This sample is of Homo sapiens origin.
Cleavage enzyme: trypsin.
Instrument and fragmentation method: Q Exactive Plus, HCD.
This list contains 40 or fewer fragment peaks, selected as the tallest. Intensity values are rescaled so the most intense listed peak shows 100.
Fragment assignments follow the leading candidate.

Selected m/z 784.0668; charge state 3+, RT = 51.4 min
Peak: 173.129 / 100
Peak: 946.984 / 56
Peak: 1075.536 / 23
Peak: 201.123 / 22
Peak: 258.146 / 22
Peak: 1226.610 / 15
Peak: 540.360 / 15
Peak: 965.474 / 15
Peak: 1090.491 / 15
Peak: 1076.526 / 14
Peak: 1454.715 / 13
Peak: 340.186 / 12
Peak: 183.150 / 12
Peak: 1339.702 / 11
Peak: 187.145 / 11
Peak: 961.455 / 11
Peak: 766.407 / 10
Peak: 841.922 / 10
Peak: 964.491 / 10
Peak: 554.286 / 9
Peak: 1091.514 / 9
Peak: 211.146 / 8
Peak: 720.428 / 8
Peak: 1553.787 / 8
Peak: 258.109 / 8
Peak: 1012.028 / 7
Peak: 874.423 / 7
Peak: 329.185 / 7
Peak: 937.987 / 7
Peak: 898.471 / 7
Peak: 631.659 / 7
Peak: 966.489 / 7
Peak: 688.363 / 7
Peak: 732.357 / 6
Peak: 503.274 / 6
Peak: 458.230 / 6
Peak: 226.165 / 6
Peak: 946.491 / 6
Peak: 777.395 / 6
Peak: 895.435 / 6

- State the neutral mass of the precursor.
  It comes to 2349.179 Da, via (m/z − 1.00728) × 3.

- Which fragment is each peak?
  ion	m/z
y2	226.165
y5	503.274
y7	688.363
y9	874.423
y10	961.455
y11	1090.491
y12	1226.610
y13	1339.702
y14	1454.715
y15	1553.787
y15++	777.395
y16++	841.922
y17++	898.471
y18++	946.984
y21++	1075.536
b2	201.123
b3	258.146
b4	329.185
b5	458.230
y18-H2O++	937.987
a2	173.129
PL-CO internal	183.150
PL internal	211.146
GAE internal	258.109
PLEVD internal	554.286

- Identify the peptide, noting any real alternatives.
  SLGAEPLEVDLK(+8)ESGEGQGGYAK(+8)
Reliability: confident
Alternatives: n/a